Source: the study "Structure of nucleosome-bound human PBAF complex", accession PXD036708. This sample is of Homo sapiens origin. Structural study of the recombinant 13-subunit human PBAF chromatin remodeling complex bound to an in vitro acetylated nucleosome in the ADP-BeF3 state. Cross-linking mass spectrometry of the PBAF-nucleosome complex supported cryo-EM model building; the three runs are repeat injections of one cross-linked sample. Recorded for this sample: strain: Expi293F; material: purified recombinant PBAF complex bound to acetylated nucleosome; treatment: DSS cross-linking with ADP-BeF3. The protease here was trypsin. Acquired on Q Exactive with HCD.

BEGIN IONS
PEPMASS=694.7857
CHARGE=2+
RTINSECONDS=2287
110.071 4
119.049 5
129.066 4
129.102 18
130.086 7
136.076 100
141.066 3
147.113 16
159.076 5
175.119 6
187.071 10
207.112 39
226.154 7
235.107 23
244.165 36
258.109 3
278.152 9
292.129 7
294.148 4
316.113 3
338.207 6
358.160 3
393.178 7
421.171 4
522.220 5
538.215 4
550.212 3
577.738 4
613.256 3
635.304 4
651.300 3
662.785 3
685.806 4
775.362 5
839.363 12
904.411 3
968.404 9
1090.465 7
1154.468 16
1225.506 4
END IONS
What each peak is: y1+ +K = 147.113, y2+ +M = 278.152, y3+ +D = 393.178, y4+ +E = 522.220, y5+ +I = 635.304, y7+ +GM(ox) = 839.363, y8+ +E = 968.404, y10+ +GE = 1154.468, y10++ = 577.738, y11+ +A = 1225.506, y11++ = 613.256, b2+ +YA = 235.107, b3+ +G = 292.129, b4+ +E = 421.171, b5+ +E = 550.212, y1-H2O+ = 129.102, y1-NH3+ = 130.086, y7-CH4SO+ = 775.362, y8-CH4SO+ = 904.411, y10-CH4SO+ = 1090.465, a2+ = 207.112, prec-CH4SO++ = 662.785, int. AG = 129.066, int. GE-CO = 159.076, int. GE = 187.071, int. AGE = 258.109, int. GEE = 316.113, int. IED = 358.160, immonium Y = 136.076
Ranked matches:
- YAGEEGM(ox)IEDMK (confidence 98%)
Mods: oxidation on M7; Matched intensity: 80%; Bond coverage: 10 of 11; From protein: Protein polybromo-1 (PBRM1, Q86U86); Residues the ladder does not order: G6-M7